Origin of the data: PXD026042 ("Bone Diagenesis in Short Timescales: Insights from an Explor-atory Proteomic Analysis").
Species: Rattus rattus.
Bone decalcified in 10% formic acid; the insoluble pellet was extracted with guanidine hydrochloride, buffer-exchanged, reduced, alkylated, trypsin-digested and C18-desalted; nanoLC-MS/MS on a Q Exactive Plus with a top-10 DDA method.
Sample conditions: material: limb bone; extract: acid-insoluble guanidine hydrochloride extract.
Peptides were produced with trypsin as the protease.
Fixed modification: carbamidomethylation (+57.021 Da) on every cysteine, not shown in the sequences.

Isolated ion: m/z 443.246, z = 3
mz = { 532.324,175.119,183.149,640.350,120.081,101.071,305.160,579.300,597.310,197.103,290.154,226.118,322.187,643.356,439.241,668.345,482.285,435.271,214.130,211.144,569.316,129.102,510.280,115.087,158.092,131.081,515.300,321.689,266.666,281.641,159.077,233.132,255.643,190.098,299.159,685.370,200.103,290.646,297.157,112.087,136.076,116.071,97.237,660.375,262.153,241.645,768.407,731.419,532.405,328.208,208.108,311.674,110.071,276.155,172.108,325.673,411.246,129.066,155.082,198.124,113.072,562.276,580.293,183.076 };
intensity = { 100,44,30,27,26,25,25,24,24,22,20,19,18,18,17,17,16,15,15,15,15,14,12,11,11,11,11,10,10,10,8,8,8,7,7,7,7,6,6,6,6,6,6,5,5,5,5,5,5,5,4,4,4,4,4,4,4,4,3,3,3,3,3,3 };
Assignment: GRPQASAQPIFR
ID confidence: 0.99
Formula: C58H94N20O16 | Calculated monoisotopic mass: 1326.7157 Da | Intensity explained: 81% | Backbone bonds with an ion: 9 of 11 | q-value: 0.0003 | Observed mass: 1326.716 Da | Stretches of unproven order: G1-R2, P3-Q4
Peak identities: imm(Q) 101.071; imm(R-NH3) 112.087; imm(F) 120.081; AS-CO internal 131.081; y1-NH3 158.092; AS internal 159.077; QA-CO internal 172.108; y1 175.119; PI-CO internal 183.149; b2-NH3 197.103; PQ-CO internal 198.124; QA internal 200.103; PI internal 211.144; b2 214.130; PQ internal 226.118; b5^2 255.643; y4^2 266.666; b6-H2O^2 290.154; b6-NH3^2 290.646; PQA internal 297.157; b6^2 299.159; y2-NH3 305.160; y2 322.187; b7-H2O^2 325.673; a4 411.246; y3 435.271; b4 439.241; a5 482.285; b5 510.280; y4-NH3 515.300; y4 532.324; a6 569.316; b6-H2O 579.300; b6 597.310; a7 640.350; y5-NH3 643.356; b7 668.345; y6 731.419